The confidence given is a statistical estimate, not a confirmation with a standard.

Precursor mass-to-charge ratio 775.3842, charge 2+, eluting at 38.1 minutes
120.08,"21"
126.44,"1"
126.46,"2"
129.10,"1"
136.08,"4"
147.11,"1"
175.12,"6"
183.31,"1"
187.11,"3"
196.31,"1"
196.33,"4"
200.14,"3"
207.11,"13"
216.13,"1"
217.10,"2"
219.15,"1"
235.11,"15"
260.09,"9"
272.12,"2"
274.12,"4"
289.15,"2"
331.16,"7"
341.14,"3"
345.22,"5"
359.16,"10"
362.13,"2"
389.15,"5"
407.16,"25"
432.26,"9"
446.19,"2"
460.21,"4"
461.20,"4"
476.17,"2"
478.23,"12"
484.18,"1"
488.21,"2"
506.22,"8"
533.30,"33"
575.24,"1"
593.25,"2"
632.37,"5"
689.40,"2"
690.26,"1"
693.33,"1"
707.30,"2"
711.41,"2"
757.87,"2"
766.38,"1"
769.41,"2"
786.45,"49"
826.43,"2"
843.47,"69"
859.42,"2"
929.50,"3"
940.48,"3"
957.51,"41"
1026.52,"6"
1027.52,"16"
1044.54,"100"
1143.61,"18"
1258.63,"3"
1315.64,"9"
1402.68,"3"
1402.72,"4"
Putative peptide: FSGDVSNGPGVTSGLR - 99%
Modifications: none | Elemental formula: C65H104N20O24 | Calculated mass: 1548.7532 Da | Precursor error: +0.4 ppm | Cleavages seen: 14 of 15 | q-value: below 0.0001 | Observed mass: 1548.754 Da | Residues the ladder does not order: G14-L15
Assigned peaks: y1 at 175.12, y3 at 345.22, y4 at 432.26, y5 at 533.30, y6 at 632.37, y7 at 689.40, y8 at 786.45, y9 at 843.47, y10 at 957.51, y11 at 1044.54, y12 at 1143.61, y13 at 1258.63, y15 at 1402.68, b2 at 235.11, b4 at 407.16, b5 at 506.22, b6 at 593.25, b7 at 707.30, y8-NH3 at 769.41, y10-NH3 at 940.48, y11-H2O at 1026.52, y11-NH3 at 1027.52, y15-NH3^2+ at 693.33, b2-H2O at 217.10, b3-H2O at 274.12, b4-H2O at 389.15, b5-H2O at 488.21, b6-H2O at 575.24, a2 at 207.11, a5 at 478.23, prec-H2O^2+ at 766.38, VS internal at 187.11, SGD internal at 260.09, GDV internal at 272.12, SGDV internal at 359.16

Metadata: Source species: Sordaria macrospora. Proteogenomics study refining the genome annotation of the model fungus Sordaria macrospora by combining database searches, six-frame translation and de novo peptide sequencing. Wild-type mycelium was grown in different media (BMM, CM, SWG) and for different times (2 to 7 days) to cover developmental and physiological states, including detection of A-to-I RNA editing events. Experimental condition: strain: R19027 (wild type); genotype: wild type; genome: PRJNA391581; material: mycelium; time: 7 days; medium: BMM liquid medium; method: trypsin digestion, pH 8. The peptides come from proteins digested with trypsin.